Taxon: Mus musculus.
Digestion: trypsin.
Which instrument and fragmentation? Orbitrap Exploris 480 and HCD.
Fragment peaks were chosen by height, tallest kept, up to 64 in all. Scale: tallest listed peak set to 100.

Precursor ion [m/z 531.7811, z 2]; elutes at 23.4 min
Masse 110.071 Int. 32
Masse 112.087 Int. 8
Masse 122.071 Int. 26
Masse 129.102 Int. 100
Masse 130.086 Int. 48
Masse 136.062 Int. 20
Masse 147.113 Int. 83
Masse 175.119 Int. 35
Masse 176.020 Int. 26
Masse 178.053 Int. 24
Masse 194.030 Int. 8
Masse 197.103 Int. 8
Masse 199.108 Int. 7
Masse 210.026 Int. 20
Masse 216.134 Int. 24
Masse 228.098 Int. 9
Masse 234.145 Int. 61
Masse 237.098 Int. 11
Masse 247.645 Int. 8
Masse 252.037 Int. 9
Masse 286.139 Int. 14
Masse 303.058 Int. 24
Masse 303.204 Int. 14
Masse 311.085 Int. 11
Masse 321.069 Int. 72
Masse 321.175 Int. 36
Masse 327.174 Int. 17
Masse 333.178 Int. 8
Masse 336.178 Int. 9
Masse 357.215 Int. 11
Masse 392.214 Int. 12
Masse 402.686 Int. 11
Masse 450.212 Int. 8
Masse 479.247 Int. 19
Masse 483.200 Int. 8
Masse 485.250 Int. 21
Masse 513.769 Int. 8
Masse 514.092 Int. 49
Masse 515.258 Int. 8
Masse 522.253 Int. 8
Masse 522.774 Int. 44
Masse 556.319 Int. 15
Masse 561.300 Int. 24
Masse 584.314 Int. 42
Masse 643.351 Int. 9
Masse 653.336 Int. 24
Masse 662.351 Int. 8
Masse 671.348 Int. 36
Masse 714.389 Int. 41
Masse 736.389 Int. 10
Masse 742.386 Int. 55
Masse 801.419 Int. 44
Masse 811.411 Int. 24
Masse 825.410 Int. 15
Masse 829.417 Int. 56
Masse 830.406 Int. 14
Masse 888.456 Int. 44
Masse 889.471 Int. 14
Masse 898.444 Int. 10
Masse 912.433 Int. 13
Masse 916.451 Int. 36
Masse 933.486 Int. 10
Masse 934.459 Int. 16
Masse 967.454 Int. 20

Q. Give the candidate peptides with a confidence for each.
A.
- (ac)-AGRSAVSASSK [near certain, 99%]

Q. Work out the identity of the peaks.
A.
ion	m/z
y1-H2O	129.102
y1	147.113
y2	234.145
b9	829.417
b8	742.386
y1-NH3	130.086
prec-H2O^2	522.774
a10	888.456
a9	801.419
b6	584.314
a8	714.389
b7	671.348
b10	916.451
y3	321.175
b9-H2O	811.411
y2-H2O	216.134
b7-H2O	653.336
b5	485.250
y5	479.247
b3	327.174
a6	556.319
y4	392.214
y8	736.389
b10-H2O	898.444
b7^2	336.178
a7	643.351
imm(R-NH3)	112.087
b10-NH3^2	450.212

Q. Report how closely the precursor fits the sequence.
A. The m/z calculates to 531.7805, so the error is +1.0 ppm.

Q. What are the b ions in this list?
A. b3, b5, b6, b7, b8, b9 and b10.

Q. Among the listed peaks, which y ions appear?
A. y1, y2, y3, y4, y5 and y8.

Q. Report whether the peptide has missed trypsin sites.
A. 1, located after R3.